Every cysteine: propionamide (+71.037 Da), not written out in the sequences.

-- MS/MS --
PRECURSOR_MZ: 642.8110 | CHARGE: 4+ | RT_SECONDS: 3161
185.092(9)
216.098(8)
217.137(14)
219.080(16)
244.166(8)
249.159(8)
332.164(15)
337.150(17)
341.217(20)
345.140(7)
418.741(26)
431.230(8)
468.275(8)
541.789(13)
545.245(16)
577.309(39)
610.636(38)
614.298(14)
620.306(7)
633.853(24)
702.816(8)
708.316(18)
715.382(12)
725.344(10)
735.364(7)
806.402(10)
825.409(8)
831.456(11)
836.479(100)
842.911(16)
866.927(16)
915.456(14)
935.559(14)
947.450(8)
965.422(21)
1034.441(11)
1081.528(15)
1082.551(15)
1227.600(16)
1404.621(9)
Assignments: 836.479 -> y8, 418.741 -> y8++, 468.275 -> y9++, 541.789 -> y10++, 577.309 -> y11++, 633.853 -> y12++, 715.382 -> y13++, 866.927 -> y15++, 708.316 -> b6, 965.422 -> b8, 185.092 -> int(PS), 219.080 -> int(AM[+15.9949]), 332.164 -> int(LAM[+15.9949]), 341.217 -> int(AVVA), 431.230 -> int(LAM[+15.9949]V)
Leading candidate: KSVDDYQECYLAM[+15.9949]VPSHAVVAR (prob. 90%)
Mods: oxidation on M13; Chemical formula: C111H174N30O36S2; Calculated monoisotopic mass: 2567.2148 Da; Share of listed intensity explained: 53%; Backbone bonds with an ion: 9 of 21; Precursor neutral mass: 2567.215 Da; Residues whose order the peaks leave open: K1-Y6, P15-R22

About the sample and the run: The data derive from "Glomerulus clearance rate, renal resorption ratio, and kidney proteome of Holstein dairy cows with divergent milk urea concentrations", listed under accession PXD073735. Material from Bos taurus was analysed. Sample conditions: strain: German Holstein; material: kidney cortex and medulla; medium: total mixed ration, 15% crude protein. Digest: trypsin. The mass spectrometer used for acquisition was Q Exactive HF.